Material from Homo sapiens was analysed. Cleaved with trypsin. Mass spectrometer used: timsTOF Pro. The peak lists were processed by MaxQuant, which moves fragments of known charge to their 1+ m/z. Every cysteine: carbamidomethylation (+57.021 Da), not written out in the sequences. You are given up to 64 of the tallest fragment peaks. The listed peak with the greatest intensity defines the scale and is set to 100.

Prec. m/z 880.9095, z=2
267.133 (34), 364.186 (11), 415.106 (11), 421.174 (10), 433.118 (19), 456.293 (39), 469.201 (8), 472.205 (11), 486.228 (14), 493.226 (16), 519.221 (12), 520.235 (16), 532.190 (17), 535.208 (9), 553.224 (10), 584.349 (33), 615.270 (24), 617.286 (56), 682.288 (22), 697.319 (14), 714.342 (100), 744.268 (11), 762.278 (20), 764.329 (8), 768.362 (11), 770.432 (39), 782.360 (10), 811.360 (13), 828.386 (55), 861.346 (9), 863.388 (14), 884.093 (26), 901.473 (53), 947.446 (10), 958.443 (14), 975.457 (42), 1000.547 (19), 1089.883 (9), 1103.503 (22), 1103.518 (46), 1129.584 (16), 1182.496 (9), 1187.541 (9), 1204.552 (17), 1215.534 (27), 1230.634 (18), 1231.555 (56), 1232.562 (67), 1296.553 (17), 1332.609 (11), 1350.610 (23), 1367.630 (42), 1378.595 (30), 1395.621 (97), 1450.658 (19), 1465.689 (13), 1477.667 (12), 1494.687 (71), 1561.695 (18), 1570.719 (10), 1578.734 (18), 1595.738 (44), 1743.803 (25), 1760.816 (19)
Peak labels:
456.293	y4
584.349	y5
770.432	y6
901.473	y7
1000.547	y8
1129.584	y9
1230.634	y10
415.106	b4-17
744.268	b7-17
Best match: NDSDVTEVMWQPALR, strong, 90%
Modified residues: none; Elemental formula: C75H117N21O26S; Monoisotopic mass: 1759.8199 Da; Mass error: -8.8 ppm; Intensity explained: 15%; Source protein: Isoform Beta of Tumor necrosis factor ligand superfamily member 13 (TNFSF13, O75888-2); Residues: 113-127; Protein's organism: Homo sapiens; Measured neutral mass: 1759.804 Da; Residues the ladder does not order: N1-V5, P12-R15